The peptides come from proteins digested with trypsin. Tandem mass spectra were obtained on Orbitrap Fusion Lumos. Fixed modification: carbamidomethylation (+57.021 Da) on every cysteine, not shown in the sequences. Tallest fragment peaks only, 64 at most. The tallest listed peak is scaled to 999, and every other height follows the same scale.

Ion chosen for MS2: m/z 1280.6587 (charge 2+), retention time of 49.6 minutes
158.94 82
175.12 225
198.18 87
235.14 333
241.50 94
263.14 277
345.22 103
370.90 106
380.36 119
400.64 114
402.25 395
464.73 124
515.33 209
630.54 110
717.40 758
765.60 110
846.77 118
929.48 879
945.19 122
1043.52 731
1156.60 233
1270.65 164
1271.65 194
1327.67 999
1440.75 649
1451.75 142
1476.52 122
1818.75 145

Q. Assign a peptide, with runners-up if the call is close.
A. YVINTSTNNIIGNINPDW(ox)IGGIR
Match confidence: 90%

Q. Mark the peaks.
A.
| m/z | ion |
|---|---|
| 175.12 | y1 |
| 345.22 | y3 |
| 402.25 | y4 |
| 515.33 | y5 |
| 717.40 | y6 |
| 929.48 | y8 |
| 1043.52 | y9 |
| 1156.60 | y10 |
| 1270.65 | y11 |
| 1327.67 | y12 |
| 1440.75 | y13 |
| 263.14 | b2 |
| 235.14 | a2 |
| 1271.65 | precursor-H2O++ |

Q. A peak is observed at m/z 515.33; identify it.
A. The signal at m/z 515.33 corresponds to y5, namely the last 5 residues (IGGIR), charge 1+.

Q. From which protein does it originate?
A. SusC-like TonB-dependent receptor (Fjoh_0403, A5FMY7), residues 882 to 904.